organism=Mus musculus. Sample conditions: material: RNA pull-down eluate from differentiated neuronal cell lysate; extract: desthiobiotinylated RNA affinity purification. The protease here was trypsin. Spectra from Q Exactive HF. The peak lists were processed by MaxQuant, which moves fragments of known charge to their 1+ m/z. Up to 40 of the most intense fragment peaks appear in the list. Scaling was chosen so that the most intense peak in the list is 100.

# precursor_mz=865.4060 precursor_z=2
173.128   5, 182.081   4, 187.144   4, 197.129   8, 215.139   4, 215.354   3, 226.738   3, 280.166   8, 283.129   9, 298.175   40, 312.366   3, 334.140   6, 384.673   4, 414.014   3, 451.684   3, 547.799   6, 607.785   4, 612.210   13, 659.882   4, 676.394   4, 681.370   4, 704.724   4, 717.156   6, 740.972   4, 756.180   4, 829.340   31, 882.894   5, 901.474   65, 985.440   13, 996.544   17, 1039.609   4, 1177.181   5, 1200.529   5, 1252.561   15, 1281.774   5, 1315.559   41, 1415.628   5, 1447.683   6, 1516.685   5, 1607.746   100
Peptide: LTTVDSQRP[Oxidation]GGMTSTY, 0.50; LTTVDSQRPGGM[Oxidation]TSTY, 0.40
These differ only in where the modification sits.
Protein match: Transcription elongation factor SPT5 (Supt5h, O55201); Observed mass: 1728.797 Da
Assigned peaks, assuming the first:
173.128   5 "n/a", 182.081   4 "y1", 187.144   4 "a2", 197.129   8 "b2-H2O", 215.139   4 "b2", 215.354   3 "n/a", 226.738   3 "n/a", 280.166   8 "n/a", 283.129   9 "y2", 298.175   40 "b3-H2O", 312.366   3 "n/a", 334.140   6 "n/a", 384.673   4 "n/a", 414.014   3 "n/a", 451.684   3 "n/a", 547.799   6 "n/a", 607.785   4 "n/a", 612.210   13 "n/a", 659.882   4 "n/a", 676.394   4 "n/a", 681.370   4 "n/a", 704.724   4 "n/a", 717.156   6 "n/a", 740.972   4 "n/a", 756.180   4 "n/a", 829.340   31 "y8", 882.894   5 "n/a", 901.474   65 "b8", 985.440   13 "y9", 996.544   17 "n/a", 1039.609   4 "n/a", 1177.181   5 "n/a", 1200.529   5 "y11", 1252.561   15 "n/a", 1281.774   5 "n/a", 1315.559   41 "y12", 1415.628   5 "n/a", 1447.683   6 "b14", 1516.685   5 "n/a", 1607.746   100 "n/a"